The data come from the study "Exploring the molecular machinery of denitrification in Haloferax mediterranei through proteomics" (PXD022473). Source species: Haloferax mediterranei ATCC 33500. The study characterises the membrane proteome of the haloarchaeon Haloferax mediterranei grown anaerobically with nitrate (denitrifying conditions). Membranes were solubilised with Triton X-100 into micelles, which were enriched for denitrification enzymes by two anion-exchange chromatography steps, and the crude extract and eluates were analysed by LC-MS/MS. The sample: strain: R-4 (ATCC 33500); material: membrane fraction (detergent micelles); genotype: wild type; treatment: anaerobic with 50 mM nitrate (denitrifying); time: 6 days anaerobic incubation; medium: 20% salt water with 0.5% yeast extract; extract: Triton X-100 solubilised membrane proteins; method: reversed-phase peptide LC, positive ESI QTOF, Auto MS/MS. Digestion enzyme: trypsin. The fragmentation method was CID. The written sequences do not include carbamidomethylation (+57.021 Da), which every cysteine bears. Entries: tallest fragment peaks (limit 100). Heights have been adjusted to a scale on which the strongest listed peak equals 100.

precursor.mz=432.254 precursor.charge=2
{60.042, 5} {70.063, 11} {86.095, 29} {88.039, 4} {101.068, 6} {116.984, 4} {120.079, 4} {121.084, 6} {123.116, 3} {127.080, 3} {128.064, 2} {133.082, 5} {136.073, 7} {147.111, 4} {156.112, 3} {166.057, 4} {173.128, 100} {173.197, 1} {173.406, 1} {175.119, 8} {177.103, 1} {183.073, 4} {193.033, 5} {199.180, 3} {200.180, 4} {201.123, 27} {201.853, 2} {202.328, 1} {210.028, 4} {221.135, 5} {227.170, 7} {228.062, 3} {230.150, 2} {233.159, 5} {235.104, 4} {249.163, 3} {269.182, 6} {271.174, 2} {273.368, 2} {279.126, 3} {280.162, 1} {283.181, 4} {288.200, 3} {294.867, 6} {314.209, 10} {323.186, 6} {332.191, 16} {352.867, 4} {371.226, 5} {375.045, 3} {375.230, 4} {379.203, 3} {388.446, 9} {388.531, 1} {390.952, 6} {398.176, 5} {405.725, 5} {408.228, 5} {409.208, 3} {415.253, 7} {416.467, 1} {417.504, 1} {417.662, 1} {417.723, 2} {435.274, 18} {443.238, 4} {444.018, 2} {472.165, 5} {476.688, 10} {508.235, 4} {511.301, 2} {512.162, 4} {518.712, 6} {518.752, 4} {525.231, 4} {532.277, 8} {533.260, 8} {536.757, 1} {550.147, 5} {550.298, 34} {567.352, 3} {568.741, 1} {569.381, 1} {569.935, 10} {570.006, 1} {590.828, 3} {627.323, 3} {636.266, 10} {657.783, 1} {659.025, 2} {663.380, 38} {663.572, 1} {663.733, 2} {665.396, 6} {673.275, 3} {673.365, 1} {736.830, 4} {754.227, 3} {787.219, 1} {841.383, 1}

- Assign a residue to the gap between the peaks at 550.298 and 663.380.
  The residue matching the gap of 113.082 is leucine or isoleucine (L/I), residue mass 113.084.

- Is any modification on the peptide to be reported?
  No, none to report.

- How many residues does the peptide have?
  7 residues long.

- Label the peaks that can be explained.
  175.119  y1
288.200  y2
435.274  y3
550.298  y4
663.380  y5
332.191  y5^2
201.123  b2
314.209  b3
271.174  y2-17
323.186  y5-18^2
173.128  a2
86.095  L/I immonium
88.039  D immonium
120.079  F immonium

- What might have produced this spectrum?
  SLIDFIR - 0.98

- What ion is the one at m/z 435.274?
  mz=435.274; ion=y3; description=the last 3 residues (FIR), charge 1+

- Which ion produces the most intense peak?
  The ion a2 accounts for m/z 173.128: the first 2 residues (SL), charge 1+, minus CO.